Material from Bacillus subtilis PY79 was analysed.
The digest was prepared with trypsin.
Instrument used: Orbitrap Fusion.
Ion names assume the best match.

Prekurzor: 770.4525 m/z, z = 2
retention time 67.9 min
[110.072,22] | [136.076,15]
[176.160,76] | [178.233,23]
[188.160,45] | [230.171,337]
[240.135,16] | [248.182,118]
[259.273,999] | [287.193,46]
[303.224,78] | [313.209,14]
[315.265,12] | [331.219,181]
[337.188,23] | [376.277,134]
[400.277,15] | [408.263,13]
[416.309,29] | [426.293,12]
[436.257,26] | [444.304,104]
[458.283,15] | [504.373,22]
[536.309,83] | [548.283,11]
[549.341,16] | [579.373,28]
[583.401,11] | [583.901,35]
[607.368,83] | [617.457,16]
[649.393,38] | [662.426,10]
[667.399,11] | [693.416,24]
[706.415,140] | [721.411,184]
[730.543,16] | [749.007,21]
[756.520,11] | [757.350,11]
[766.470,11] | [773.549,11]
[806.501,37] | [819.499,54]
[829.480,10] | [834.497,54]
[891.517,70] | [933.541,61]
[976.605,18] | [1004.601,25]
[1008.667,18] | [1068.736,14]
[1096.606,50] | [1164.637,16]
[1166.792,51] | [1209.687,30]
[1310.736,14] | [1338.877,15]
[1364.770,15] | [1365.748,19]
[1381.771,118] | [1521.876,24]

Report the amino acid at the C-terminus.
Lysine, i.e. K.

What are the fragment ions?
m/z 376.277: y1
m/z 536.309: y2
m/z 649.393: y3
m/z 706.415: y4
m/z 819.499: y5
m/z 933.541: y6
m/z 1096.606: y7
m/z 1209.687: y8
m/z 331.219: b1
m/z 444.304: b2
m/z 607.368: b3
m/z 721.411: b4
m/z 834.497: b5
m/z 891.517: b6
m/z 1004.601: b7
m/z 1164.637: b8
m/z 426.293: b2-H2O
m/z 303.224: a1
m/z 416.309: a2
m/z 579.373: a3
m/z 693.416: a4
m/z 806.501: a5
m/z 976.605: a7
m/z 136.076: imm. Y
m/z 230.171: whole tag

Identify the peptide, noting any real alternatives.
1. [+229.1629]-TLYNIGLC[+57.0215]K[+229.1629] - near certain

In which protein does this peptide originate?
Regulatory protein RapF (rapF, P71002), residues 224 to 232.

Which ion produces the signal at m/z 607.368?
The signal at m/z 607.368 is annotated b3: the first 3 residues (TLY), charge 1+.

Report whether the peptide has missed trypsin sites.
No.

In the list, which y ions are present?
y1, y2, y3, y4, y5, y6, y7 and y8.